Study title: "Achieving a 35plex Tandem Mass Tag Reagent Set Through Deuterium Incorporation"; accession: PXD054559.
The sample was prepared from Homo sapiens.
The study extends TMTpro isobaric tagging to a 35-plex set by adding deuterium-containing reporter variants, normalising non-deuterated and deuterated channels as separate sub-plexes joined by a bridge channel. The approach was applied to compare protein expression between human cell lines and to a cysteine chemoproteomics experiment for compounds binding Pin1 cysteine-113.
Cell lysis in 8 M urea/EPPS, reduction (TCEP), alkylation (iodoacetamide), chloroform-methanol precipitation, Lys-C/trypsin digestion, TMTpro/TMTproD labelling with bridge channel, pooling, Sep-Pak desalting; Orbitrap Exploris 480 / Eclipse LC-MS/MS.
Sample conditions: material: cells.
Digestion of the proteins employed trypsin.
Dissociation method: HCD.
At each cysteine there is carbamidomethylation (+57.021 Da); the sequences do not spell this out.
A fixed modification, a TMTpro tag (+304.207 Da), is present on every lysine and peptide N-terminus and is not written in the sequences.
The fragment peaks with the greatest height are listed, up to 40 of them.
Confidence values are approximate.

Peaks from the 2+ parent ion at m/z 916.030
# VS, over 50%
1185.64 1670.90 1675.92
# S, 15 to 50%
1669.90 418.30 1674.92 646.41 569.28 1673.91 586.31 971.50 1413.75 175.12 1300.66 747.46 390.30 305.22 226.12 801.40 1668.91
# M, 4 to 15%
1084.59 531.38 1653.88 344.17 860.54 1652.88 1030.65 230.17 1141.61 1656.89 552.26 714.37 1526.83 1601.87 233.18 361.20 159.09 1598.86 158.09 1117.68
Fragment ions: 158.09 = y1-NH3, 159.09 = imm W, 175.12 = y1, 226.12 = int QP, 305.22 = tag ion, 344.17 = y2-NH3, 361.20 = y2, 390.30 = a1, 418.30 = b1, 531.38 = b2, 569.28 = y4-NH3, 586.31 = y4, 646.41 = b3, 714.37 = y5, 747.46 = b4, 801.40 = y6, 860.54 = b5, 971.50 = y8, 1030.65 = b7, 1084.59 = y9, 1117.68 = b8, 1185.64 = y10, 1300.66 = y11, 1413.75 = y12
Candidate: LLDTIGISQPQWR (prob. 0.99)
Mods: only the fixed ones | Formula: C77[13C]7H136N20[15N]2O23 | Share of listed intensity explained: 61% | Backbone bonds with an ion: 10 of 12 | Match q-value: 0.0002 | Neutral mass: 1830.045 Da | Order not shown by the fragments: G6-I7, P10-Q11